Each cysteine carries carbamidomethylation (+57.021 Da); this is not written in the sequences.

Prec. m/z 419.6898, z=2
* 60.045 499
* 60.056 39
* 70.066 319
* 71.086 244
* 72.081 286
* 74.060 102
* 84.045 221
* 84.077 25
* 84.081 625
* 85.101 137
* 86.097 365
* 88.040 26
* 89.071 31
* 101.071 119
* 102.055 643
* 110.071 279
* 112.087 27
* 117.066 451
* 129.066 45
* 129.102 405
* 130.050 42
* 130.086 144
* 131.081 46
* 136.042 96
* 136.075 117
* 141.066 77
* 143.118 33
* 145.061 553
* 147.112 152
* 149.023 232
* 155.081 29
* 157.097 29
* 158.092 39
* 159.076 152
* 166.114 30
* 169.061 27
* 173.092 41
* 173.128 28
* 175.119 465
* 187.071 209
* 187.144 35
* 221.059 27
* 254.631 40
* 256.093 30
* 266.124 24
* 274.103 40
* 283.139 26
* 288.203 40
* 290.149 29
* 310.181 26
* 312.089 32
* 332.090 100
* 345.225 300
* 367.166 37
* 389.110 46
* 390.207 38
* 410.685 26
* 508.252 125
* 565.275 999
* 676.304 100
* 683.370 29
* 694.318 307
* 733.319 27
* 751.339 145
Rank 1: SGEGM[Dioxidation]GIR
Match confidence: high, 90%
Modifications: dioxidation on M5 | Monoisotopic mass: 837.3651 Da | Residues whose order the peaks leave open: none
Fragment ions: {"a1": 60.05, "imm. E-H2O": 84.05, "imm. L/I": 86.10, "imm. E": 102.06, "imm. R-NH3": 112.09, "a2": 117.07, "b2": 145.06, "y1-NH3": 158.09, "int. GE-CO": 159.08, "int. GE-H2O": 169.06, "y1": 175.12, "int. GE": 187.07, "int. GM[Dioxidation]": 221.06, "y4^2": 254.63, "b3-H2O": 256.09, "b3": 274.10, "y5^2": 283.14, "y2": 288.20, "y3": 345.23, "y7-H2O^2": 367.17, "prec-H2O^2": 410.69, "y4": 508.25, "y5": 565.28, "y6-H2O": 676.30, "y6": 694.32, "y7": 751.34}

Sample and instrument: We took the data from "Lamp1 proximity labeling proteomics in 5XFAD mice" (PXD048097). Material from Mus musculus was analysed. Recorded for this sample: treatment: proximity labeling with Lamp1 bait. The sample was digested using trypsin. Acquisition details: instrument Q Exactive, fragmentation HCD.